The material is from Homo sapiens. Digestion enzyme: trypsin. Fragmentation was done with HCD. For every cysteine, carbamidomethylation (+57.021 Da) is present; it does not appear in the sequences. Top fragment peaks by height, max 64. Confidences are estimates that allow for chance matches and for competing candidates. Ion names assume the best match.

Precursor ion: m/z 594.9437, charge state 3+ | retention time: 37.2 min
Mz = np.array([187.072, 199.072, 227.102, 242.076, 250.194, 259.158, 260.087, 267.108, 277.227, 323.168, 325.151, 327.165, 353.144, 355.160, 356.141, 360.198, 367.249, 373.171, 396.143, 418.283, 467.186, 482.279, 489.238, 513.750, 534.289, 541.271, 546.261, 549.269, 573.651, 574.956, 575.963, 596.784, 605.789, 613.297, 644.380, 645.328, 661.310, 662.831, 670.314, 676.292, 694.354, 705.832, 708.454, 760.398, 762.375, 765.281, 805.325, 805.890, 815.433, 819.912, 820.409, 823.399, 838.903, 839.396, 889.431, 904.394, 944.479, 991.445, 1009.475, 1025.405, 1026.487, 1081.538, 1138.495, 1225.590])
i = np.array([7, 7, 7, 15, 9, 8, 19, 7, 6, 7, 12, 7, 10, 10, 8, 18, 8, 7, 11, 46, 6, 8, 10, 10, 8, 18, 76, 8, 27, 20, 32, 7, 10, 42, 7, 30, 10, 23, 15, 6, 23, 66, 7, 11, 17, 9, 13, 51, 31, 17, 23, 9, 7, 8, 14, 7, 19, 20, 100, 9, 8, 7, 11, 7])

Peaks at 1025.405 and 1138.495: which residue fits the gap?
A difference of 113.090 is observed; it matches leucine or isoleucine (L/I), residue mass 113.084.

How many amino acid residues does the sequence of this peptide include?
Residues: 16.

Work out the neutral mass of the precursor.
Neutral mass = 3 × (m/z − 1.00728) = 1781.809 Da.

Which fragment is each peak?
[(360.198, "y3"), (489.238, "y4"), (546.261, "y5"), (645.328, "y6"), (323.168, "y6^2+"), (815.433, "y8"), (944.479, "y9"), (1081.538, "y10"), (541.271, "y10^2+"), (605.789, "y11^2+"), (670.314, "y12^2+"), (705.832, "y13^2+"), (762.375, "y14^2+"), (805.890, "y15^2+"), (260.087, "b2"), (373.171, "b3"), (1025.405, "b9"), (1138.495, "b10"), (596.784, "y11-H2O^2+"), (661.310, "y12-H2O^2+"), (242.076, "b2-H2O"), (355.160, "b3-H2O"), (187.072, "internal EG"), (267.108, "internal EH"), (467.186, "internal AEEH")]

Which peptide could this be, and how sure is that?
[Carbamyl]-ESLAEEHEGLVGEGQR
Certainty: 0.99
Alternative assignments: none close

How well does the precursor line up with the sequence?
The theoretical value, m/z 594.9466, yields a relative error of -4.9 ppm.